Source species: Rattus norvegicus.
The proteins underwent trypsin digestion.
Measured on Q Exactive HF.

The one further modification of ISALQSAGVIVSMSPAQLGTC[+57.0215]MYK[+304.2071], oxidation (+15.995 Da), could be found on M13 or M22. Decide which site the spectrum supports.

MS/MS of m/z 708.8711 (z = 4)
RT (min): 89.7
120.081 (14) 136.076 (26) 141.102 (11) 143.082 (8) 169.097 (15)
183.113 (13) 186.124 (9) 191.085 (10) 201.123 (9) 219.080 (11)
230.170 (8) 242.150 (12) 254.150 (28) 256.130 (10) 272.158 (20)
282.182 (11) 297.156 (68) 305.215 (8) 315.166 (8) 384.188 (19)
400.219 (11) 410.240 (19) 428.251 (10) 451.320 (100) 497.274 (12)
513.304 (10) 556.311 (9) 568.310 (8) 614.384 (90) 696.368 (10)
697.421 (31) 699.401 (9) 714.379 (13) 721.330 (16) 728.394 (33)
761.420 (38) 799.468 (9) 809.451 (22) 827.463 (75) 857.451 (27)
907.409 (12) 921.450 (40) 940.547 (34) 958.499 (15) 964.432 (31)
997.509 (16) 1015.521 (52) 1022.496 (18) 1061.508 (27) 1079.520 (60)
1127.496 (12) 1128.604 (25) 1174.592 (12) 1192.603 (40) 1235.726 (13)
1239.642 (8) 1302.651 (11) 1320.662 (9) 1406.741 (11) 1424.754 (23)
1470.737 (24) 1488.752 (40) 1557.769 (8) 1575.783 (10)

A fit to y4 at 921.450, y6 at 1079.520 and y10 at 1488.752 is obtained with M22 and not with M13. Site assignment: M22 (ISALQSAGVIVSMSPAQLGTC[+57.0215]M[+15.9949]YK[+304.2071]).

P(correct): 99%
Ions assigned: 451.320 -> y1 +K[+304.2071], 614.384 -> y2 +Y, 761.420 -> y3 +M[+15.9949], 921.450 -> y4 +C[+57.0215], 1022.496 -> y5 +T, 1079.520 -> y6 +G, 1192.603 -> y7 +L, 1320.662 -> y8 +Q, 1488.752 -> y10 +PA, 1575.783 -> y11 +S, 201.123 -> b2 +IS, 272.158 -> b3 +A, 513.304 -> b5 +LQ, 728.394 -> b8 +SAG, 827.463 -> b9 +V, 940.547 -> b10 +I, 697.421 -> y3-64, 857.451 -> y4-64, 958.499 -> y5-64, 1015.521 -> y6-64, 1061.508 -> y6-18, 1128.604 -> y7-64, 1174.592 -> y7-18, 1302.651 -> y8-18, 1470.737 -> y10-18, 1557.769 -> y11-18, 183.113 -> b2-18, 254.150 -> b3-18, 809.451 -> b9-18, 1424.754 -> b15-17, 799.468 -> a9, 141.102 -> int. PA-28, 169.097 -> int. PA, 191.085 -> int. SM-28, 219.080 -> int. SM, 242.150 -> int. LQ, 256.130 -> int. SPA, 297.156 -> int. PAQ, 315.166 -> int. SAGV, 384.188 -> int. SPAQ, 400.219 -> int. SALQ, 410.240 -> int. PAQL, 568.310 -> int. PAQLGT, 136.076 -> Imm-Y, 305.215 -> cleaved tag